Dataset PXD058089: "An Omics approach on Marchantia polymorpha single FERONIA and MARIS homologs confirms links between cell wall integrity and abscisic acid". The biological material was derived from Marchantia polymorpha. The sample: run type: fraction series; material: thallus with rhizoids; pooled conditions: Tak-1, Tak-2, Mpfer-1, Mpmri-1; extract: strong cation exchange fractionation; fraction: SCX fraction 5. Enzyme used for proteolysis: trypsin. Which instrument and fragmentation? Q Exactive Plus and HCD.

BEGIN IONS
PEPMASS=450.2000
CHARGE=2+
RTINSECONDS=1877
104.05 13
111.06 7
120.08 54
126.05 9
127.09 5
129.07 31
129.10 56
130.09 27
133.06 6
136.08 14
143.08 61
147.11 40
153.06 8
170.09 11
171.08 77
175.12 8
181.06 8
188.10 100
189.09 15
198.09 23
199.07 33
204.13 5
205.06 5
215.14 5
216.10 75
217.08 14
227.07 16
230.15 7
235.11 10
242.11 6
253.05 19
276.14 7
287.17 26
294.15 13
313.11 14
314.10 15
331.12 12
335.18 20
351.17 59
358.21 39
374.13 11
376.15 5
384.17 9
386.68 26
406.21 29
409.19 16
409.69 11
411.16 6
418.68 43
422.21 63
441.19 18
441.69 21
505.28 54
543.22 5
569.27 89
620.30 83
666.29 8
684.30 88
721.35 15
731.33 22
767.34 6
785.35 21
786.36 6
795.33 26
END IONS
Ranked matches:
- NTDFAGM[Oxidation]K (high)
Modified residues: oxidation on M7
Molecular formula: C37H58N10O14S
Residues the ladder does not order: none
Explained peaks: 147.11 (y1) | 294.15 (y2) | 351.17 (y3) | 422.21 (y4) | 569.27 (y5) | 684.30 (y6) | 785.35 (y7) | 216.10 (b2) | 331.12 (b3) | 129.10 (y1-18) | 130.09 (y1-17) | 230.15 (y2-64) | 276.14 (y2-18) | 287.17 (y3-64) | 358.21 (y4-64) | 505.28 (y5-64) | 620.30 (y6-64) | 666.29 (y6-18) | 721.35 (y7-64) | 767.34 (y7-18) | 384.17 (y7-18(2+)) | 198.09 (b2-18) | 199.07 (b2-17) | 313.11 (b3-18) | 314.10 (b3-17) | 188.10 (a2) | 441.19 (p-18(2+)) | 441.69 (p-17(2+)) | 129.07 (int. AG) | 189.09 (int. TD-28) | 205.06 (int. GM[Oxidation]) | 217.08 (int. TD) | 104.05 (immonium M) | 120.08 (immonium F)